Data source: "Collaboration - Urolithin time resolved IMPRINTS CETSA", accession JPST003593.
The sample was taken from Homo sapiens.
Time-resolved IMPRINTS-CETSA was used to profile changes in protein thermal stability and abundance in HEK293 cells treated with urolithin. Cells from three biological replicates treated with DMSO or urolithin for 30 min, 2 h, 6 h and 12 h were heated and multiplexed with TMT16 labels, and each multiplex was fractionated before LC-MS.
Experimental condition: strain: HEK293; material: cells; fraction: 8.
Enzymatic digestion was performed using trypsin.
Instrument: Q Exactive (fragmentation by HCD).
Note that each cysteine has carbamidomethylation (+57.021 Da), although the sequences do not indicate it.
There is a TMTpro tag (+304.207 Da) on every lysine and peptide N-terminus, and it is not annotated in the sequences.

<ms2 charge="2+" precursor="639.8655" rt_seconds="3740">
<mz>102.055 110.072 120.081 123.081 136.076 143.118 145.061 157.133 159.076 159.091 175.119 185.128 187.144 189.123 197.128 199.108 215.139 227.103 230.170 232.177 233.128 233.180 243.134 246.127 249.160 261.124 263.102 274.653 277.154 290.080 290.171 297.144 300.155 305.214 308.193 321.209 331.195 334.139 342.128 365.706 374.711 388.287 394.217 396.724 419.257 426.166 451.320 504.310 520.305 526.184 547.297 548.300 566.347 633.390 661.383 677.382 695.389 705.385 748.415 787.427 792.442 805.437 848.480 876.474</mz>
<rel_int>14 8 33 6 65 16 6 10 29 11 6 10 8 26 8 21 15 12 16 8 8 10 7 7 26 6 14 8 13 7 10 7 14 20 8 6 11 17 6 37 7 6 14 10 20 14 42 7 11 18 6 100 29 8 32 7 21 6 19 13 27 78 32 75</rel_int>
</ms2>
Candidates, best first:
#1 NELSGALTGL (confidence 99%)
Mods: only the fixed ones; Molecular formula: C49[13C]7H96N12[15N]2O19; Monoisotopic mass: 1277.7152 Da; Error: +1.0 ppm; Matched intensity: 39%; Bond coverage: 8 of 9; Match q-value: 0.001; Protein: Threonine--tRNA ligase 1, cytoplasmic (TARS1, P26639); Position in protein: 443-452; Taxon: Homo sapiens; Measured neutral mass: 1277.716 Da; Peptide ends: one end was not made by the enzyme; Residues whose order the peaks leave open: G9-L10
Matched peaks: E immonium 102.055; y2 189.123; y3 290.171; cleaved tag 305.214; b1 419.257; a2 520.305; b2 548.300; a3 633.390; b3 661.383; b4 748.415; b5-H2O 787.427; b5 805.437; a6 848.480; b6 876.474